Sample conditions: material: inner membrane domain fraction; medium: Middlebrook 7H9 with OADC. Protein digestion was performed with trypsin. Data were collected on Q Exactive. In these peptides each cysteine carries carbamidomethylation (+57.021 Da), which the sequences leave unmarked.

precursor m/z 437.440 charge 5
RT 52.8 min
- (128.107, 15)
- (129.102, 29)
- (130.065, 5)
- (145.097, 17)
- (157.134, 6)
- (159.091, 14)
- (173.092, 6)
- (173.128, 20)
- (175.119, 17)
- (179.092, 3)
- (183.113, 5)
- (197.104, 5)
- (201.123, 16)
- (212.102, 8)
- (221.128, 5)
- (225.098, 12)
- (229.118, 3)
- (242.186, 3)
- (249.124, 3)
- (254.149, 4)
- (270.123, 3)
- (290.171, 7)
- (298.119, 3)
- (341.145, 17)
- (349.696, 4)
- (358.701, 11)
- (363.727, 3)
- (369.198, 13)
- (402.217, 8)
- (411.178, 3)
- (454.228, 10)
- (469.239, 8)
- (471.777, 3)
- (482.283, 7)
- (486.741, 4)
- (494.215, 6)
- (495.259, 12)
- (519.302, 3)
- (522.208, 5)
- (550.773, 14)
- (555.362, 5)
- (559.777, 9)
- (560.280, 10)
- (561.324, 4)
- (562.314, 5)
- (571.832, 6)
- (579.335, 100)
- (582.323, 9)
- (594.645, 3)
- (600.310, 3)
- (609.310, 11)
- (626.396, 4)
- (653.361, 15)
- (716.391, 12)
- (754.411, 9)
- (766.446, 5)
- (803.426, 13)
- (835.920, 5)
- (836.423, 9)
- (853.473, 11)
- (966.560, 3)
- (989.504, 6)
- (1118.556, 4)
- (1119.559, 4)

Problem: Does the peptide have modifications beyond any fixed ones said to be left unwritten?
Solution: No.

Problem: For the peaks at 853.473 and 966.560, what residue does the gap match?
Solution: For a gap of 113.087, the match is leucine or isoleucine (L/I), with residue mass 113.084.

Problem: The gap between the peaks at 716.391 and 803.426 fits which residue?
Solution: Observed 87.035, residue mass 87.032, matched to serine (S).

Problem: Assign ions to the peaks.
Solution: 175.119 y1 | 369.198 y3 | 482.283 y4 | 579.335 y5 | 290.171 y5^2 | 716.391 y6 | 358.701 y6^2 | 803.426 y7 | 402.217 y7^2 | 989.504 y8 | 495.259 y8^2 | 1118.556 y9 | 559.777 y9^2 | 609.310 y10^2 | 835.920 y14^2 | 600.310 y15^3 | 201.123 b2 | 853.473 b8 | 966.560 b9 | 562.314 y5-NH3 | 486.741 y8-NH3^2 | 550.773 y9-H2O^2 | 183.113 b2-H2O | 254.149 b3-H2O | 173.128 a2 | 145.097 int(TA-CO) | 173.092 int(TA) | 197.104 int(SH-CO) | 212.102 int(PN) | 225.098 int(SH) | 229.118 int(VE) | 242.186 int(LK) | 341.145 int(PNE) | 411.178 int(WSH) | 454.228 int(PNEL) | 469.239 int(KPNE) | 159.091 immonium W | 560.280 y9^2 iso1 | 836.423 y14^2 iso1 | 1119.559 y9 iso1

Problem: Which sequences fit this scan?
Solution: VTALKPNELVEWSHPLGHR (99%)

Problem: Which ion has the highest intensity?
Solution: The peak at m/z 579.335 is the ion y5, which here means the last 5 residues (PLGHR), charge 1+.

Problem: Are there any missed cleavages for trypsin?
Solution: None were missed.